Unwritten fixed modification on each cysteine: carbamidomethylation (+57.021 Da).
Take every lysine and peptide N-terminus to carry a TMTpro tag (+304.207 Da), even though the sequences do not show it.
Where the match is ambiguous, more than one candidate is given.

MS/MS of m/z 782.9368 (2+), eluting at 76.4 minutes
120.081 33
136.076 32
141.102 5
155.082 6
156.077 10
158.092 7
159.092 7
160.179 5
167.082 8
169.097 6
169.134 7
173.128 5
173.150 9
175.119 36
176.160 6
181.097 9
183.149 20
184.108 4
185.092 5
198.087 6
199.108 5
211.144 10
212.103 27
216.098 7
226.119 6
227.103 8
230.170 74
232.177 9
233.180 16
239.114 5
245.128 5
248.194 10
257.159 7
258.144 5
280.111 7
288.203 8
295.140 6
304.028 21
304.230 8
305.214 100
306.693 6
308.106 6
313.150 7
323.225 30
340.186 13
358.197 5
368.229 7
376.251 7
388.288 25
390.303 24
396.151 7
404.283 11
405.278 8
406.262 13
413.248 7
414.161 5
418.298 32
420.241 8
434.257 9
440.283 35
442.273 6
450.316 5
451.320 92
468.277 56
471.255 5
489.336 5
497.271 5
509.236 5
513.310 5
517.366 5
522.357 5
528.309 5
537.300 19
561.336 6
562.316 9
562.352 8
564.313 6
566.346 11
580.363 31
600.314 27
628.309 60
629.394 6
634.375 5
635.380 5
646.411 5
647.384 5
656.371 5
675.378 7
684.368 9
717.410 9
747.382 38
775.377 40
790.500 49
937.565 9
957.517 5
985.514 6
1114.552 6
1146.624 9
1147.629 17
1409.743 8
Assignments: {"451.320": "y(1)", "580.363": "y(2)", "790.500": "y(4)", "937.565": "y(5)", "468.277": "b(1)", "628.309": "b(2)", "775.377": "b(3)", "985.514": "b(5)", "1114.552": "b(6)", "562.352": "y(2)-H2O", "440.283": "a(1)", "600.314": "a(2)", "747.382": "a(3)", "957.517": "a(5)", "340.186": "int PIE", "120.081": "Imm-F", "136.076": "Imm-Y", "305.214": "whole tag"}
First choice: YCFPIEK (almost certain)
Mods: only the fixed ones | Theoretical neutral mass: 1563.8616 Da | Intensity explained: 44% | Source protein: Bile acid-CoA:amino acid N-acyltransferase (Baat, Q63276) | Protein's organism: Rattus norvegicus | Precursor neutral mass: 1563.859 Da | Order not fixed by the main ion series: P4-I5

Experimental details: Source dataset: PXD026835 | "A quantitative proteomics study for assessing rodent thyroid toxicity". Sampled organism(s): Rattus norvegicus. The sample: strain: Wistar (RjHan:WI), male; material: liver; fraction: 2. The enzyme used for digestion was trypsin. Tandem mass spectra were obtained on Q Exactive HF by means of HCD fragmentation.